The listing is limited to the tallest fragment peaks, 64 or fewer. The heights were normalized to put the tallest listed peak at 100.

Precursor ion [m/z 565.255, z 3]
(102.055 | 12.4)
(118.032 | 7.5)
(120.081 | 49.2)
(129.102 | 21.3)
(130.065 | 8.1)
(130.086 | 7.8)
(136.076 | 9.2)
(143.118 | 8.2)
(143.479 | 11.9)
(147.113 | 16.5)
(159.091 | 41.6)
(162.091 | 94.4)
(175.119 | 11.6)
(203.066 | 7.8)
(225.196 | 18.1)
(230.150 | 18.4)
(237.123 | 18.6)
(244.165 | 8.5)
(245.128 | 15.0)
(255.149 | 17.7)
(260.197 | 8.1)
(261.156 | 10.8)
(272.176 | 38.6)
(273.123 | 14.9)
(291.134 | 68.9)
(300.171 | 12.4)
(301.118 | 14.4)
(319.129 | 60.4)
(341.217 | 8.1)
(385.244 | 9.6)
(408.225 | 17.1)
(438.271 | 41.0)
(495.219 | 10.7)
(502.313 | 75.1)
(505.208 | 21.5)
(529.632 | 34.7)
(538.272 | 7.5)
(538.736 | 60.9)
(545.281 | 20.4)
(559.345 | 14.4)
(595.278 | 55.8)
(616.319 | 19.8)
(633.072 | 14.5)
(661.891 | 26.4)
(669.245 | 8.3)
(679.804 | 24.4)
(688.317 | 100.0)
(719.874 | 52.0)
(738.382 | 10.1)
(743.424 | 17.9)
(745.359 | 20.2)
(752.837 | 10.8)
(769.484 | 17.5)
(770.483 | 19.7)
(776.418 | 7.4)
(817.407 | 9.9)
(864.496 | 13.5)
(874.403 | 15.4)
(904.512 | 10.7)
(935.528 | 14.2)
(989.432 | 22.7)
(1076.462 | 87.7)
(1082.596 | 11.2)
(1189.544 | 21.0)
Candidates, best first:
1) [+42.0106]-FEWLSDEEAHFNK	fair, 80%
Peak annotations:
y1	147.11
y2	261.16
y3	408.23
y4	545.28
y5	616.32
y6	745.36
y7	874.40
y8	989.43
y8^2+	495.22
y9	1076.46
y9^2+	538.74
y10	1189.54
y10^2+	595.28
y11^2+	688.32
y12^2+	752.84
b2	319.13
b3	505.21
y1-H2O	129.10
y1-NH3	130.09
y11-NH3^2+	679.80
b2-H2O	301.12
a1	162.09
a2	291.13
internal SD	203.07
internal WL-CO	272.18
internal WL	300.17
immonium E	102.06
immonium F	120.08
immonium W	159.09

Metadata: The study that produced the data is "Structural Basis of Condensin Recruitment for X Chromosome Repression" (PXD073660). Species: Caenorhabditis elegans. Experimental condition: treatment: BS3 cross-linking; dose: 0.5 mM BS3; extract: in-gel trypsin digest of cross-linked bands. The peptides come from proteins digested with trypsin. The instrument in this experiment was Orbitrap Ascend.